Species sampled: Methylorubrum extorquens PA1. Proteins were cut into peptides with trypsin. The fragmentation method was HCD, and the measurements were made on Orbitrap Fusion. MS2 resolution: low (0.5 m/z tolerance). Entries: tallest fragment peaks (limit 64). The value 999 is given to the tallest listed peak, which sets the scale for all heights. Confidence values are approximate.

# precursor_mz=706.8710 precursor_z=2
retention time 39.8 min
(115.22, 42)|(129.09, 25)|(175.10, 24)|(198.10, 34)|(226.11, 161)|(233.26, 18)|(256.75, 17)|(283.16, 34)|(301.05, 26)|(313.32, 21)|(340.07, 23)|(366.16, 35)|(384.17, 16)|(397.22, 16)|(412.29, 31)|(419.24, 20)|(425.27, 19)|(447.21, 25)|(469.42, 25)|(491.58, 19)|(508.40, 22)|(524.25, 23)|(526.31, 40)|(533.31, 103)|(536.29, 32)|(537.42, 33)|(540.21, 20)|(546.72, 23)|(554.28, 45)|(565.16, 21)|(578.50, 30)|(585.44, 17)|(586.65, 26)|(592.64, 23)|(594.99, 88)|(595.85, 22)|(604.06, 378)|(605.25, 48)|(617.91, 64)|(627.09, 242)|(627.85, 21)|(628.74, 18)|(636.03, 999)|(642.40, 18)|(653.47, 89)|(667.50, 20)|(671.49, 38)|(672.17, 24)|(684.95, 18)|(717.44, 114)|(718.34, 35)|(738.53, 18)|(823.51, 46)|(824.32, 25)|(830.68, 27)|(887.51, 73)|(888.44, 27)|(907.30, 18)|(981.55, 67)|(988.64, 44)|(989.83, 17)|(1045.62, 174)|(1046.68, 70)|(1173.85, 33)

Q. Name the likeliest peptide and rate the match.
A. AAPQGTGIIAGGPM(ox)R (very high, 99%)

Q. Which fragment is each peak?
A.
* 175.10 = y1 +R
* 419.24 = y3 +PM(ox)
* 533.31 = y5 +GG
* 717.44 = y7 +IA
* 887.51 = y9 +GI
* 988.64 = y10 +T
* 1045.62 = y11 +G
* 636.03 = y13²⁺ +PQ
* 671.49 = y14²⁺ +A
* 425.27 = b5
* 526.31 = b6 +T
* 627.09 = y13-H2O²⁺
* 508.40 = b6-H2O
* 115.22 = a2
* 718.34 = y7 M+1
* 888.44 = y9 M+1
* 989.83 = y10 M+1
* 1046.68 = y11 M+1

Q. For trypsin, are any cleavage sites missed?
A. Zero missed sites.